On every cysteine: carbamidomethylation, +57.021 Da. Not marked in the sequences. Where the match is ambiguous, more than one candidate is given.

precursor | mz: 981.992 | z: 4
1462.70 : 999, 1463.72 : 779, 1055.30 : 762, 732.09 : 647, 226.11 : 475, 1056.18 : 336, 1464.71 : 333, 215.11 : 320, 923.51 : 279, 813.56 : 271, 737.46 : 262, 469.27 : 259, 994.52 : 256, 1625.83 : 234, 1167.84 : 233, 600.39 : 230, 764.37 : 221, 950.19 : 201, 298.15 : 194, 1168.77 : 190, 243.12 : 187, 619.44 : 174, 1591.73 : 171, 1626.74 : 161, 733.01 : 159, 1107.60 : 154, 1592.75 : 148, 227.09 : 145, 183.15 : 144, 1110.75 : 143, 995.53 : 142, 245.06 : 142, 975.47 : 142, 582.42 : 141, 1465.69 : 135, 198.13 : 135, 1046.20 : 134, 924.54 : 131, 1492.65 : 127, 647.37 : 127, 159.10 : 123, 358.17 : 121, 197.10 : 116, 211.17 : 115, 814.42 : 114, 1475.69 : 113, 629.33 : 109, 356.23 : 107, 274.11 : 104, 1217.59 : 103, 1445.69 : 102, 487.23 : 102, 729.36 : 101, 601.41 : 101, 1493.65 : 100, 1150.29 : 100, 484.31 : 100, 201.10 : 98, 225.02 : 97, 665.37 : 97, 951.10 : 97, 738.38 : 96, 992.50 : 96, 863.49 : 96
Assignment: no confident match

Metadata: Sample species: Homo sapiens. The mass spectrometer was Orbitrap Fusion. MS2 resolution: low (0.5 m/z tolerance).